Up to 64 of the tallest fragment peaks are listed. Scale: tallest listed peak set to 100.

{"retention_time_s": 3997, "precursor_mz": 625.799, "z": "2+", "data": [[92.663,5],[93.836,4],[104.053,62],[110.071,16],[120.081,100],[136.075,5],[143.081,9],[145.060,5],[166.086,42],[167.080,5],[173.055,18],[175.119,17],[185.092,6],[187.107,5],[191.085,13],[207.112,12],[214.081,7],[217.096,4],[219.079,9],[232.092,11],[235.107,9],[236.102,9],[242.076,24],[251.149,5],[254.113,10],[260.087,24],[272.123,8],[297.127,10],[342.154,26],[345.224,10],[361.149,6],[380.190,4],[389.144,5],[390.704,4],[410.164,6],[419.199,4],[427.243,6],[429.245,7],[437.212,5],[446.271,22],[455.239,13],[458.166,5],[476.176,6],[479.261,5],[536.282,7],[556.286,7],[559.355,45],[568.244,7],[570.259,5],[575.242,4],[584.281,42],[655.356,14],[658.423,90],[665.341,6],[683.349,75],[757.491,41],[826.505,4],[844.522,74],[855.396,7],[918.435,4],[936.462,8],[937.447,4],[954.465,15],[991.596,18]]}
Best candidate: FGHLEVPSSMF (high)
Modified residues: none
Theoretical neutral mass: 1249.5801 Da
Matched intensity: 49%
Bonds covered: 7 of 10
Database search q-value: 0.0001
From protein: Lactoperoxidase (LPO, P22079)
Position in protein: 466-476
Species: Homo sapiens
Neutral mass: 1249.583 Da
Specificity: one end was not made by the enzyme
Stretches of unproven order: F1-H3
Assignments: 120.081 F immonium, 683.349 b6, 104.053 M immonium, 584.281 b5, 166.086 y1, 342.154 b3, 110.071 H immonium, 954.465 b9, 655.356 a6, 455.239 b4, 191.085 internal SM-CO, 254.113 internal PSS-H2O, 297.127 y2, 219.079 internal SM, 936.462 b9-H2O, 272.123 internal PSS, 568.244 y5, 556.286 a5, 665.341 b6-H2O, 427.243 a4, 185.092 internal PS, 479.261 internal HLEV, 437.212 internal GHLE, 251.149 internal HL, 167.080 internal PS-H2O, 390.704 b7++, 380.190 internal HLE

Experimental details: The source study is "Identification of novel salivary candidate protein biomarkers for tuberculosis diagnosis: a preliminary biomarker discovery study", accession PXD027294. Species of origin: Homo sapiens. Sample details: material: saliva. Protein digestion was performed with trypsin. The instrument in this experiment was Q Exactive; ions were fragmented by HCD.